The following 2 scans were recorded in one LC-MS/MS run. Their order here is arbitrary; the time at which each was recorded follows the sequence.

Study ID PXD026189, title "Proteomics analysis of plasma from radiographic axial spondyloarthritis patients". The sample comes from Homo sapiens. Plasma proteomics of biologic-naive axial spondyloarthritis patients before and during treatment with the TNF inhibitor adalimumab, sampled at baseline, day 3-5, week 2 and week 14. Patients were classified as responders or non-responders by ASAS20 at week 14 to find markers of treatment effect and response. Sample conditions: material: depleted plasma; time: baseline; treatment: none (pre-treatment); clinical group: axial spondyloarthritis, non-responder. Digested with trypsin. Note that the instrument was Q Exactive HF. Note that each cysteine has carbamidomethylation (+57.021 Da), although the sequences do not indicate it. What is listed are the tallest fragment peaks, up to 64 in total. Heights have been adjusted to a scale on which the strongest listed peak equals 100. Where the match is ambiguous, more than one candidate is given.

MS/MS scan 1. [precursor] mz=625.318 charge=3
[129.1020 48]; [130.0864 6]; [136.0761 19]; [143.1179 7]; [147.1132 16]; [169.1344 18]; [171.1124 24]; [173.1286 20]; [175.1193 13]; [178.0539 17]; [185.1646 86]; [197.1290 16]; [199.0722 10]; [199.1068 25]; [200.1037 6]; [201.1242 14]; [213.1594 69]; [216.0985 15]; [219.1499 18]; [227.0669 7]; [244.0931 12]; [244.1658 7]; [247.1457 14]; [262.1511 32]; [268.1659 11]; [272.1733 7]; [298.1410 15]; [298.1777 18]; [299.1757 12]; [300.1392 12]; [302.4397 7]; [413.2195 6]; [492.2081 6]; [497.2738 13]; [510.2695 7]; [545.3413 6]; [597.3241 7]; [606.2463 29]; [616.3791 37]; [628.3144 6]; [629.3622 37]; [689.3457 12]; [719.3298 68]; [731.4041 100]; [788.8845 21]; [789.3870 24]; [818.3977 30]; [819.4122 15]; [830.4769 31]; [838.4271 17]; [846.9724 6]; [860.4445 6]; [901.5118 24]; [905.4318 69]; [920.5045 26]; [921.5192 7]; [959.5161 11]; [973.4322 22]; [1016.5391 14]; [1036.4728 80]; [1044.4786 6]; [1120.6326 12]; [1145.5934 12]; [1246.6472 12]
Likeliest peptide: TPVAQMTEDAVDAERLK
Confidence: 99%
Peak identities:
* 147.1132 = y1
* 545.3413 = y4
* 616.3791 = y5
* 731.4041 = y6
* 830.4769 = y7
* 901.5118 = y8
* 1016.5391 = y9
* 1145.5934 = y10
* 1246.6472 = y11
* 689.3457 = y12++
* 788.8845 = y14++
* 838.4271 = y15++
* 199.1068 = b2
* 298.1777 = b3
* 497.2738 = b5
* 628.3144 = b6
* 973.4322 = b9
* 1044.4786 = b10
* 129.1020 = y1-H2O
* 130.0864 = y1-NH3
* 171.1124 = a2
* 268.1659 = internal PVA
* 789.3870 = y14++ isotope
Eluted at 53.9 min

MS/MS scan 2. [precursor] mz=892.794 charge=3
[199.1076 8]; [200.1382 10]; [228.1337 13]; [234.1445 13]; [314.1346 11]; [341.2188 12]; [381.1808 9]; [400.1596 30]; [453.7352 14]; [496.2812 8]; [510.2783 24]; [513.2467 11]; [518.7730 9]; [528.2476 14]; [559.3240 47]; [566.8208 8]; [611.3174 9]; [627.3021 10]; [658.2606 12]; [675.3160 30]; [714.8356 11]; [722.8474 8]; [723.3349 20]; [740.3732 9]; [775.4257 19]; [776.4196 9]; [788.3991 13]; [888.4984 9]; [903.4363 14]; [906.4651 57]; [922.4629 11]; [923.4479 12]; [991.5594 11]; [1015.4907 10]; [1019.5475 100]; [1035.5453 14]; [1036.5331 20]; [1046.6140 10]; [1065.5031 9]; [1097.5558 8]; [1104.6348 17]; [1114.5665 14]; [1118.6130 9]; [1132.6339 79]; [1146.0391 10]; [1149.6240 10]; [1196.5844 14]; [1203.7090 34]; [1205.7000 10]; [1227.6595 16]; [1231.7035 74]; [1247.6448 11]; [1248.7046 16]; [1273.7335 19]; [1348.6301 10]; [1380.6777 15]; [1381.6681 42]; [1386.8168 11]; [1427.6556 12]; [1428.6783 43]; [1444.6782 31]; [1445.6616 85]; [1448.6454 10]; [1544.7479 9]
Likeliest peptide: FNRPFLMIIVPTDTQN[Deamidated]IFFM[Oxidation]SK
Confidence: 90%
Could also be: FNRPFLMIIVPTDTQ[Deamidated]NIFFM[Oxidation]SK [5%]
Peak identities, taking the likeliest candidate:
* 234.1445 = y2
* 381.1808 = y3
* 528.2476 = y4
* 675.3160 = y5
* 788.3991 = y6
* 903.4363 = y7
* 1445.6616 = y12
* 723.3349 = y12++
* 775.4257 = b6
* 906.4651 = b7
* 453.7352 = b7++
* 1019.5475 = b8
* 510.2783 = b8++
* 1132.6339 = b9
* 566.8208 = b9++
* 1231.7035 = b10
* 611.3174 = y5-CH4SO
* 1381.6681 = y12-CH4SO
* 1427.6556 = y12-H2O
* 991.5594 = a8
* 1104.6348 = a9
* 1203.7090 = a10
* 199.1076 = internal PT
* 314.1346 = internal PTD
Eluted at 85.8 min